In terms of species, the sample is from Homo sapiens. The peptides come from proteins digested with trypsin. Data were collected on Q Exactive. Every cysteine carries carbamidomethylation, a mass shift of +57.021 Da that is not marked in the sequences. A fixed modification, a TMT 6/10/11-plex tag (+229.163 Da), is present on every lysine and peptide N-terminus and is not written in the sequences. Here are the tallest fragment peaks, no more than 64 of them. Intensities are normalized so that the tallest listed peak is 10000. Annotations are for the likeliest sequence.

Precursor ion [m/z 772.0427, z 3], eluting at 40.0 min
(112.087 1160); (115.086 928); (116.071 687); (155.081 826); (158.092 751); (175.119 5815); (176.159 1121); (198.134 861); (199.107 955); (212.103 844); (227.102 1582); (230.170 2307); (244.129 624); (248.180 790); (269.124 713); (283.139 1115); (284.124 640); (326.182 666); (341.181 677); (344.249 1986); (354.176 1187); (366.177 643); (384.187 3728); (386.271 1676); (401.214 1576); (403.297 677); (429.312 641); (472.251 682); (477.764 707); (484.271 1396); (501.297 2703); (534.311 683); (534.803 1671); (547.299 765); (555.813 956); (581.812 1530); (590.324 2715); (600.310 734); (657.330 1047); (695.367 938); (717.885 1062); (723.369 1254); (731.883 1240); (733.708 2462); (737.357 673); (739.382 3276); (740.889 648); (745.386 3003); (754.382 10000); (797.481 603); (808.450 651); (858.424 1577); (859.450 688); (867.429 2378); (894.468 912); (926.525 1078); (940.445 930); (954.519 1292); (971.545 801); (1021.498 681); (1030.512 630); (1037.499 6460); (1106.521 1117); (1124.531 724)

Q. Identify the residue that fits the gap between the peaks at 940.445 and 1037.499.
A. Peak-to-peak difference 97.054; matches proline (P), residue mass 97.053.

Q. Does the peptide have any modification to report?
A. Yes: phosphorylation on S9.

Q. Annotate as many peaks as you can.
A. 754.382 y8 | 1037.499 y11 | 175.119 y1 | 384.187 y3-NH3 | 739.382 parent-H3PO4^3 | 590.324 b9-H3PO4^2 | 501.297 b2 | 230.170 intact tag | 386.271 b1 | 227.102 EP internal | 858.424 y18-H3PO4^2 | 401.214 y3 | 484.271 b2-NH3 | 954.519 b7 | 731.883 b12-H3PO4^2 | 354.176 PGGAA internal | 112.087 imm R-NH3 | 1106.521 y12-H3PO4 | 283.139 PGGA internal | 926.525 a7 | 657.330 y7 | 555.813 b8^2 | 199.107 EP-CO internal | 695.367 b5-NH3 | 940.445 y10 | 212.103 GPG internal | 155.081 GP internal | 547.299 b8-NH3^2 | 158.092 y1-NH3 | 600.310 y6 | 477.764 b7^2 | 472.251 y4 | 737.357 y8-NH3 | 808.450 b6-NH3 | 284.124 PGE internal

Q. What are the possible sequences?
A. RDGPGLERS[Phospho]PGEPGGAAPER (confidence 0.99)

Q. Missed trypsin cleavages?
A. 2, on the C-terminal side of R1 and R8.

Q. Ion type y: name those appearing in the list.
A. y1, y3, y4, y6, y7, y8, y10 and y11.

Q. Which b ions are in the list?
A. b1, b2, b7 and b8.